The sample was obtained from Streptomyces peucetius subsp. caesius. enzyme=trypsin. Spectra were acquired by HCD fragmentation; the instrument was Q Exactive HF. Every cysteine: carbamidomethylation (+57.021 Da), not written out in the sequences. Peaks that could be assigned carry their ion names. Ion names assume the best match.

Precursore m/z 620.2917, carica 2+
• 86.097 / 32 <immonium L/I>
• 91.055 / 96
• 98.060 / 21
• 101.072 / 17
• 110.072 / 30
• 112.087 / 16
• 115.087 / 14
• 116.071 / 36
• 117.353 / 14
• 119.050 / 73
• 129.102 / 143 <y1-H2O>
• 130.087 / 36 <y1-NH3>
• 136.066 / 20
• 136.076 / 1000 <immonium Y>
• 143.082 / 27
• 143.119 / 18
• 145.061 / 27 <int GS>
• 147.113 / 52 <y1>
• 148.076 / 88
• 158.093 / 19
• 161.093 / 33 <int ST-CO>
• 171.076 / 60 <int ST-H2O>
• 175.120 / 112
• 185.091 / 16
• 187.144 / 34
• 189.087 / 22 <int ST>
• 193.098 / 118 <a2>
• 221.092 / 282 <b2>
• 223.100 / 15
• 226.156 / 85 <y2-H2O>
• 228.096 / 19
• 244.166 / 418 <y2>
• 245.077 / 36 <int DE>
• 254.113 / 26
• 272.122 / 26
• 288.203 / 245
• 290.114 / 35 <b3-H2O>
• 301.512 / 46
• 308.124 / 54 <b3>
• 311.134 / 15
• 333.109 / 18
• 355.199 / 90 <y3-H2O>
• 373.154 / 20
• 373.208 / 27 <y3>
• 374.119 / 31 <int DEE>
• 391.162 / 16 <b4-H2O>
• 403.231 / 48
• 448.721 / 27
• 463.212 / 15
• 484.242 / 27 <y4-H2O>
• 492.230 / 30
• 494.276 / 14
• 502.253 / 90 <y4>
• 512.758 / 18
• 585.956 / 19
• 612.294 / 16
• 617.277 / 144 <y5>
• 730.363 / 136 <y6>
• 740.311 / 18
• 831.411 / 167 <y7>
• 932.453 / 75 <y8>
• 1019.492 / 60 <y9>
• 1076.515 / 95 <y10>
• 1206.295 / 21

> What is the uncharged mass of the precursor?
Neutral mass = 2 × (m/z − 1.00728) = 1238.569 Da.

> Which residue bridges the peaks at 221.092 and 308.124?
The two peaks differ by 87.032; this matches serine (S), residue mass 87.032.

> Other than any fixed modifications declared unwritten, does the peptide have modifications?
No modification to report.

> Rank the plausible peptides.
YGSTTIDEEPK
How sure: very strong

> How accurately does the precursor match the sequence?
That is an error of +1.8 ppm, since the calculated m/z is 620.2906.

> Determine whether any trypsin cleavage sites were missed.
No site was missed.

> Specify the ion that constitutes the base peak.
That's immonium Y at m/z 136.076, in other words the immonium ion of tyrosine.